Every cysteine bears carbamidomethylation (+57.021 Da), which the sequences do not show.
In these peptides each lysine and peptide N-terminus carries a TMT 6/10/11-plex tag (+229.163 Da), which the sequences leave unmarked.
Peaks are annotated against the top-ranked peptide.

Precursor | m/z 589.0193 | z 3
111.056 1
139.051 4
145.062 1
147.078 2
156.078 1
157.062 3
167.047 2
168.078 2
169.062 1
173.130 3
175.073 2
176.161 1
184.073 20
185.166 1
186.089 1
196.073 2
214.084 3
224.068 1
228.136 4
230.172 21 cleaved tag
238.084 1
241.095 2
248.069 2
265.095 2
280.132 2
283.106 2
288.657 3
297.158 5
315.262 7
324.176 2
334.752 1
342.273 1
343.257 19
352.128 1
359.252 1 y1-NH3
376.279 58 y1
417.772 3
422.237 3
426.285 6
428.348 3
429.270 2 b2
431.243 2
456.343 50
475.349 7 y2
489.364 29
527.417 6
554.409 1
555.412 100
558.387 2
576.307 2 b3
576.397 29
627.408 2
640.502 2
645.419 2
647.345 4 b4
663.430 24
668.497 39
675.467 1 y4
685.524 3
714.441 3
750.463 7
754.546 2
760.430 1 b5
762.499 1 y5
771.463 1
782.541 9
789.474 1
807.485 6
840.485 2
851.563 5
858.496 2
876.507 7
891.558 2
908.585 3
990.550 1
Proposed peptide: AQM(ox)ALTAASSLVK - very likely
Calculated monoisotopic mass: 1764.0221 Da
Explained intensity: 18%
Bonds covered: 8 of 12
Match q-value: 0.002
Source protein: NADH-quinone oxidoreductase subunit N (nuoN, B8FRJ7)
Position in protein: 484-496
Species: Desulfitobacterium hafniense
Precursor neutral mass: 1764.036 Da
Termini: one end was not made by the enzyme
Stretches of unproven order: A1-Q2, T6-A8, S10-L11

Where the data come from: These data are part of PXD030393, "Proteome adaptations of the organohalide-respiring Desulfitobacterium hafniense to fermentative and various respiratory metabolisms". The sample under study is from Desulfitobacterium hafniense DCB-2. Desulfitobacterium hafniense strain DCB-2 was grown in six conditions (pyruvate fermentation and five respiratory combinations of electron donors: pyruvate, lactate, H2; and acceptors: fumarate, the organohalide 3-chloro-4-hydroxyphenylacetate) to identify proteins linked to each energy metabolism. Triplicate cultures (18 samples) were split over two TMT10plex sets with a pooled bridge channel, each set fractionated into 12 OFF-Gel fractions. Sample conditions: strain: DCB-2; material: cells; extract: OFF-Gel peptide fraction; fraction: 12. Digestion of the proteins employed trypsin. The spectra come from Orbitrap Fusion Lumos, and fragmentation was by HCD.